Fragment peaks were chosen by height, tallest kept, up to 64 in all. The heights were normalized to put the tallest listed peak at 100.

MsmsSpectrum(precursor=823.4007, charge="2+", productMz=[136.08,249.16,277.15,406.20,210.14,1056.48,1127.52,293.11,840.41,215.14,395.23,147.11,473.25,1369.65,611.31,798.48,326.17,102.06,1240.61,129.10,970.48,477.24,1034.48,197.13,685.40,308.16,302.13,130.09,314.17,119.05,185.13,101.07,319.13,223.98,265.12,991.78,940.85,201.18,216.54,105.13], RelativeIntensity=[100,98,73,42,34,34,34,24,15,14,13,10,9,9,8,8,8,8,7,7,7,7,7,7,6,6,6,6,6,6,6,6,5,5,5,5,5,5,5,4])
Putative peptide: LYEIASETQSEFTK
Confidence: confident, 99%
Monoisotopic mass: 1644.7883 Da; Error: -0.9 ppm; Matched intensity: 77%; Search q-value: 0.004; Source protein: Phasin (phaP1, Q0KBV4); Position in protein: 86-99; Cleavage: one end was not made by the enzyme; Stretches of unproven order: L1-Y2, S6-E7, T8-Q9, S10-E11, F12-T13
Assignments: 101.07 (imm Q), 102.06 (imm E), 129.10 (y1-H2O), 130.09 (y1-NH3), 136.08 (imm Y), 147.11 (y1), 185.13 (IA internal), 249.16 (a2), 265.12 (YE-CO internal), 277.15 (b2), 293.11 (YE internal), 314.17 (EIA internal), 395.23 (y3), 406.20 (b3), 477.24 (YEIA internal), 611.31 (y5), 840.41 (y7), 1056.48 (y9), 1127.52 (y10), 1240.61 (y11), 1369.65 (y12)

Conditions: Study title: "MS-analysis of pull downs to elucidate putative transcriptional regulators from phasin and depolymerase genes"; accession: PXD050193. The sample was obtained from Cupriavidus necator H16. Biotinylated promoter DNA on streptavidin magnetic beads pulled down proteins from French-press lysates. Eluates were separated by SDS-PAGE, then in-gel reduced, alkylated and trypsin-digested, and desalted on C18 StageTips. Analysis used a 50 cm C18 nanoLC column on a Q Exactive HF, DDA top10 HCD. Experimental condition: strain: Re2058/pCB113 (derived from H16); material: promoter pull-down eluate from crude protein extract; medium: mineral salts medium with canola oil and urea; treatment: promoter DNA pull-down. The digestion used trypsin. What were the spectra measured on? Q Exactive HF. Note that fragments of known charge are reported as if singly charged.